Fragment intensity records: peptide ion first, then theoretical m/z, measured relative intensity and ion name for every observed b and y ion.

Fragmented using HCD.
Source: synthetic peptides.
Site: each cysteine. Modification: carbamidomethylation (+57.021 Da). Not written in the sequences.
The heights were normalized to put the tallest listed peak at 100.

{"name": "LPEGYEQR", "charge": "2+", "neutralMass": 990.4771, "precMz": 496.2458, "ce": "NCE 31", "data": [[175.12, 5, "y1"], [211.14, 6, "b2"], [303.18, 6, "y2"], [340.19, 2, "b3"], [391.18, 1, "y6(2+)"], [432.22, 3, "y3"], [439.70, 100, "y7(2+)"], [595.28, 2, "y4"], [652.30, 26, "y5"], [781.35, 27, "y6"], [878.40, 13, "y7"]]}

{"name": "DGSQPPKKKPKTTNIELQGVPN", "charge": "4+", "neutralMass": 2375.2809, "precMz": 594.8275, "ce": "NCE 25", "data": [[133.06, 3, "y1"], [173.06, 1, "b2"], [230.11, 100, "y2"], [260.09, 1, "b3"], [388.15, 1, "b4"], [583.99, 4, "b16(3+)"], [621.68, 5, "b17(3+)"], [664.37, 10, "b18(3+)"], [683.38, 55, "b19(3+)"], [716.40, 29, "b20(3+)"], [810.96, 3, "b15(2+)"], [875.48, 7, "b16(2+)"], [932.02, 6, "b17(2+)"], [996.05, 4, "b18(2+)"], [1024.56, 33, "b19(2+)"]]}

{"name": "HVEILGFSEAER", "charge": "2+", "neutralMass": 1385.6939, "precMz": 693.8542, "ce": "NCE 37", "data": [[175.12, 33, "y1"], [237.13, 60, "b2"], [366.18, 21, "b3"], [375.20, 12, "y3"], [479.26, 14, "b4"], [504.24, 1, "y4"], [591.27, 7, "y5"], [592.35, 1, "b5"], [738.34, 5, "y6"], [795.36, 41, "y7"], [908.45, 39, "y8"], [1021.53, 32, "y9"], [1150.57, 100, "y10"], [1249.64, 38, "y11"]]}

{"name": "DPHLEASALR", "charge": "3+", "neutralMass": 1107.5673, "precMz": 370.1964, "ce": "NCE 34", "data": [[175.12, 100, "y1"], [180.12, 1, "y3(2+)"], [213.09, 2, "b2"], [223.64, 2, "y4(2+)"], [288.20, 40, "y2"], [350.15, 16, "b3"], [359.24, 35, "y3"], [446.27, 35, "y4"], [463.23, 7, "b4"], [497.28, 2, "y9(2+)"], [517.31, 12, "y5"], [592.27, 7, "b5"], [646.35, 3, "y6"], [663.31, 2, "b6"], [759.44, 3, "y7"]]}

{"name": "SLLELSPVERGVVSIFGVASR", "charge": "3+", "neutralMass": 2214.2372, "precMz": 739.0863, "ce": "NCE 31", "data": [[175.12, 11, "y1"], [201.12, 47, "b2"], [314.21, 20, "b3"], [432.26, 3, "y4"], [443.25, 22, "b4"], [489.28, 16, "y5"], [556.33, 7, "b5"], [591.33, 3, "b11(2+)"], [624.36, 7, "y12(2+)"], [636.35, 27, "y6"], [786.95, 78, "y15(2+)"], [830.46, 100, "y16(2+)"], [836.46, 18, "y8"], [887.00, 75, "y17(2+)"], [935.53, 15, "y9"], [951.53, 82, "y18(2+)"], [1008.07, 56, "y19(2+)"], [1280.72, 3, "b12"]]}

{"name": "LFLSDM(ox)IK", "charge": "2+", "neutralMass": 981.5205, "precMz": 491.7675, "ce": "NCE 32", "data": [[147.11, 3, "y1"], [260.20, 5, "y2"], [261.16, 47, "b2"], [361.69, 2, "y6(2+)"], [374.24, 1, "b3"], [407.23, 9, "y3"], [522.26, 9, "y4"], [609.29, 54, "y5"], [722.38, 100, "y6"], [869.44, 26, "y7"]]}

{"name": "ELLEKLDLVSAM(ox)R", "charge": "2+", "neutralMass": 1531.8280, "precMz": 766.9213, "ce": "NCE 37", "data": [[175.12, 14, "y1"], [243.13, 100, "b2"], [322.15, 2, "y2"], [356.22, 20, "b3"], [393.19, 3, "y3"], [480.22, 17, "y4"], [485.26, 7, "b4"], [524.79, 8, "y9(2+)"], [579.29, 12, "y5"], [589.32, 2, "y10(2+)"], [613.36, 2, "b5"], [645.86, 3, "y11(2+)"], [692.38, 17, "y6"], [702.40, 1, "y12(2+)"], [726.44, 12, "b6"], [807.40, 30, "y7"], [841.47, 5, "b7"], [920.49, 29, "y8"], [954.55, 2, "b8"], [1048.58, 12, "y9"], [1053.62, 1, "b9"], [1177.62, 8, "y10"], [1290.71, 3, "y11"]]}

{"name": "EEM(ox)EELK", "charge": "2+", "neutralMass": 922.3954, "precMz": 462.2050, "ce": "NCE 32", "data": [[147.11, 100, "y1"], [259.09, 27, "b2"], [260.20, 49, "y2"], [333.16, 7, "y5(2+)"], [389.24, 5, "y3"], [406.13, 13, "b3"], [518.28, 34, "y4"], [665.32, 20, "y5"]]}

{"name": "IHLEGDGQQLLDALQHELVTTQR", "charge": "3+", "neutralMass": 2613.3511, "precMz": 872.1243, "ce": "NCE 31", "data": [[175.12, 19, "y1"], [251.15, 100, "b2"], [303.18, 4, "y2"], [364.23, 37, "b3"], [404.23, 4, "y3"], [489.74, 6, "b9(2+)"], [492.27, 16, "y8(2+)"], [493.28, 13, "b4"], [505.27, 21, "y4"], [546.28, 8, "b10(2+)"], [550.30, 3, "b5"], [556.30, 5, "y9(2+)"], [604.34, 18, "y5"], [612.84, 3, "y10(2+)"], [648.36, 11, "y11(2+)"], [660.33, 7, "b12(2+)"], [665.33, 8, "b6"], [695.85, 2, "b13(2+)"], [705.87, 5, "y12(2+)"], [717.43, 16, "y6"], [762.41, 4, "y13(2+)"], [818.95, 4, "y14(2+)"], [846.47, 18, "y7"], [850.41, 5, "b8"], [882.98, 4, "y15(2+)"], [949.47, 4, "b17(2+)"], [975.52, 14, "y17(2+)"], [983.53, 24, "y8"], [1006.02, 4, "b18(2+)"], [1061.55, 22, "y19(2+)"], [1091.55, 5, "b10"], [1111.59, 14, "y9"], [1126.07, 22, "y20(2+)"], [1182.61, 44, "y21(2+)"], [1204.63, 4, "b11"], [1224.67, 4, "y10"], [1295.71, 7, "y11"], [1390.70, 4, "b13"], [1410.73, 8, "y12"], [1523.82, 5, "y13"]]}

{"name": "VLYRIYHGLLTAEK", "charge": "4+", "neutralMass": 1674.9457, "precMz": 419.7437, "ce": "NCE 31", "data": [[147.11, 51, "y1"], [213.16, 9, "b2"], [224.62, 1, "y4(2+)"], [276.16, 16, "y2"], [281.17, 2, "y5(2+)"], [334.86, 3, "b8(3+)"], [347.19, 28, "y3"], [382.22, 4, "y10(3+)"], [410.24, 24, "b10(3+)"], [434.25, 2, "y11(3+)"], [434.75, 11, "y8(2+)"], [448.24, 44, "y4"], [473.27, 16, "b7(2+)"], [488.61, 66, "y12(3+)"], [501.78, 57, "b8(2+)"], [516.28, 2, "y9(2+)"], [526.30, 100, "y13(3+)"], [558.32, 16, "b9(2+)"], [561.32, 34, "y5"], [572.82, 4, "y10(2+)"], [614.86, 3, "b10(2+)"], [650.87, 3, "y11(2+)"], [674.41, 11, "y6"], [731.43, 43, "y7"], [808.47, 8, "b6"], [868.49, 3, "y8"], [1002.55, 4, "b8"]]}

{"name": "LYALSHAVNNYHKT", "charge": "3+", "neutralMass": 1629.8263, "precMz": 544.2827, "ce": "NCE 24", "data": [[120.07, 1, "y1"], [248.16, 4, "y2"], [277.15, 21, "b2"], [331.67, 1, "y5(2+)"], [343.19, 1, "b6(2+)"], [348.19, 5, "b3"], [378.71, 1, "b7(2+)"], [385.22, 2, "y3"], [388.69, 1, "y6(2+)"], [428.24, 1, "b8(2+)"], [438.22, 1, "y7(2+)"], [461.28, 1, "b4"], [473.74, 1, "y8(2+)"], [485.26, 1, "b9(2+)"], [542.27, 4, "y9(2+)"], [548.28, 1, "y4"], [585.79, 10, "y10(2+)"], [642.33, 12, "y11(2+)"], [662.33, 1, "y5"], [677.85, 100, "y12(2+)"], [692.34, 1, "b12(2+)"], [756.39, 1, "b13(2+)"], [756.40, 1, "b7"], [759.38, 29, "y13(2+)"], [776.37, 2, "y6"], [855.47, 1, "b8"], [875.44, 2, "y7"], [946.47, 1, "y8"], [969.52, 1, "b9"], [1083.53, 1, "y9"], [1083.56, 1, "b10"], [1170.57, 1, "y10"]]}